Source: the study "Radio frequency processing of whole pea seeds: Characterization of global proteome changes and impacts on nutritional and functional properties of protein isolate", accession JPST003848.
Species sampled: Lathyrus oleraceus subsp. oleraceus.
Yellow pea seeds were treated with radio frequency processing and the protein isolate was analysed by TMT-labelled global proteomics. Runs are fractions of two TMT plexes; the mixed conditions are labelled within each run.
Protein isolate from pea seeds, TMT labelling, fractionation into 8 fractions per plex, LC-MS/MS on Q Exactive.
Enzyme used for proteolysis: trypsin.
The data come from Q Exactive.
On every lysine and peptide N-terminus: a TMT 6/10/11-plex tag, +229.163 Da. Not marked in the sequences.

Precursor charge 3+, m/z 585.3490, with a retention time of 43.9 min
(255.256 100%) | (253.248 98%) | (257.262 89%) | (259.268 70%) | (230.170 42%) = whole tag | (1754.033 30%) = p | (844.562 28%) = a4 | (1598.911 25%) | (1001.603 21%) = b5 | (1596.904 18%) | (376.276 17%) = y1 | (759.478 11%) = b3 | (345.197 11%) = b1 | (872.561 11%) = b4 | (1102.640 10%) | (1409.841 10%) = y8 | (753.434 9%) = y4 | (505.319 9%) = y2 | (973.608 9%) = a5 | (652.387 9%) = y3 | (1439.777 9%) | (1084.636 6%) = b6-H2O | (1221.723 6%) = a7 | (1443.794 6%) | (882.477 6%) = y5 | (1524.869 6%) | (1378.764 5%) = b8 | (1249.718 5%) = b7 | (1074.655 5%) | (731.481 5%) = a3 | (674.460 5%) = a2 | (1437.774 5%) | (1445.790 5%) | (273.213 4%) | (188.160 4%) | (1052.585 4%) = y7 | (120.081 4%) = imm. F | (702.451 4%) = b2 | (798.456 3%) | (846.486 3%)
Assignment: DKGIETFEK (almost certain, 99%)
Theoretical neutral mass: 1753.0230 Da
Mass error: +1.2 ppm
Matched intensity: 37%
Backbone bonds with an ion: 8 of 8
Source protein: VOC domain-containing protein (KIW84_046429, A0A9D4XQY0)
Species: Pisum sativum